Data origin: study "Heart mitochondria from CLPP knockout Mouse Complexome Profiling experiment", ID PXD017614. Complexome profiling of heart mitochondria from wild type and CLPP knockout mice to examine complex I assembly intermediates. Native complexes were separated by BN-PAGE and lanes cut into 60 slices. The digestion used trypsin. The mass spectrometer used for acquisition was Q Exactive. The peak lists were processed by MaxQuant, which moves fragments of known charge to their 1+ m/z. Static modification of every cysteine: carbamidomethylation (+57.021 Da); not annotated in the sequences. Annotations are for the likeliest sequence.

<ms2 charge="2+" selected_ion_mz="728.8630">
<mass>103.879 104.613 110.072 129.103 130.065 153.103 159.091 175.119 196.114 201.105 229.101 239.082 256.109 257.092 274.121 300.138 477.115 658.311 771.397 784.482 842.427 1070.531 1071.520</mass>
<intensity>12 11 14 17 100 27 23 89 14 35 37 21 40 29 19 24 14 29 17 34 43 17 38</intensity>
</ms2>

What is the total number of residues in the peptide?
12 residues in total.

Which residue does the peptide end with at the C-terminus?
R, arginine.

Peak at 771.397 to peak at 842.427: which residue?
It works out to 71.030, which fits alanine (A) (residue mass 71.037).

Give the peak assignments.
175.119 (y1+ +R) | 658.311 (y5+) | 771.397 (y6+ +L) | 842.427 (y7+ +A) | 1070.531 (y9+ +PM) | 274.121 (b2+ +WS) | 256.109 (b2-H2O+) | 201.105 (internal-PM-CO) | 229.101 (internal-PM) | 300.138 (internal-PMA) | 110.072 (imm H) | 159.091 (imm W)

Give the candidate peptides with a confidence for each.
WSLPMALSVCHR [very strong]

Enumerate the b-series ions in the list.
b2.

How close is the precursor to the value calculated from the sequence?
Error in ppm: 0.0 (calculated m/z 728.8630).

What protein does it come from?
Succinate dehydrogenase cytochrome b560 subunit, mitochondrial (Sdhc, Q9CZB0), residues 61 to 72.